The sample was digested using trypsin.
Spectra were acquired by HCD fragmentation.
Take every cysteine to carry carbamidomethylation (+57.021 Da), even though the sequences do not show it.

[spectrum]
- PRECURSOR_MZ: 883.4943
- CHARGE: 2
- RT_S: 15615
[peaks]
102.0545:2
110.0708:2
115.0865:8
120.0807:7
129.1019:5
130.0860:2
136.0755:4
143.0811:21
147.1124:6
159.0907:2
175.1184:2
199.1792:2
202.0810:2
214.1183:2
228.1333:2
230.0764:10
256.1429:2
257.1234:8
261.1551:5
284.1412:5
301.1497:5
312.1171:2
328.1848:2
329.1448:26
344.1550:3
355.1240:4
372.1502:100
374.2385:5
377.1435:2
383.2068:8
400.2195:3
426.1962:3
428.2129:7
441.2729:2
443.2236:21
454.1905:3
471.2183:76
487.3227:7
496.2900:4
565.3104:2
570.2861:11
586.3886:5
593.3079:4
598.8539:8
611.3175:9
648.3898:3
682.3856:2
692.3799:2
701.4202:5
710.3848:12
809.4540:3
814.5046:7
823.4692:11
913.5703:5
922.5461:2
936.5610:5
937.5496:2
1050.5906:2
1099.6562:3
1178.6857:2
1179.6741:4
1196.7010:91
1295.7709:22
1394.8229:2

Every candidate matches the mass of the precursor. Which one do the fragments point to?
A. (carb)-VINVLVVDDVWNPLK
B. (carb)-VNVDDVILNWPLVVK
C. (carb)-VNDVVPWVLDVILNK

C.

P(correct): 0.99
Peak annotations:
| m/z | ion |
|---|---|
| 147.11 | y1 |
| 261.16 | y2 |
| 374.24 | y3 |
| 487.32 | y4 |
| 586.39 | y5 |
| 701.42 | y6 |
| 814.50 | y7 |
| 913.57 | y8 |
| 1099.66 | y9 |
| 1196.70 | y10 |
| 598.85 | y10^2 |
| 1295.77 | y11 |
| 648.39 | y11^2 |
| 143.08 | b1 |
| 257.12 | b2 |
| 372.15 | b3 |
| 471.22 | b4 |
| 570.29 | b5 |
| 129.10 | y1-18 |
| 130.09 | y1-17 |
| 1178.69 | y10-18 |
| 1179.67 | y10-17 |
| 355.12 | b3-17 |
| 454.19 | b4-17 |
| 115.09 | a1 |
| 344.16 | a3 |
| 443.22 | a4 |
| 202.08 | internal ND-28 |
| 228.13 | internal LN |
| 230.08 | internal ND |
| 256.14 | internal PW-28 |
| 284.14 | internal PW |
| 328.18 | internal VLD |
| 329.14 | internal NDV |
| 383.21 | internal VPW |
| 428.21 | internal NDVV |
| 441.27 | internal LDVI |
| 496.29 | internal PWVL |
| 611.32 | internal PWVLD |
| 710.38 | internal PWVLDV |
| 159.09 | imm(W) |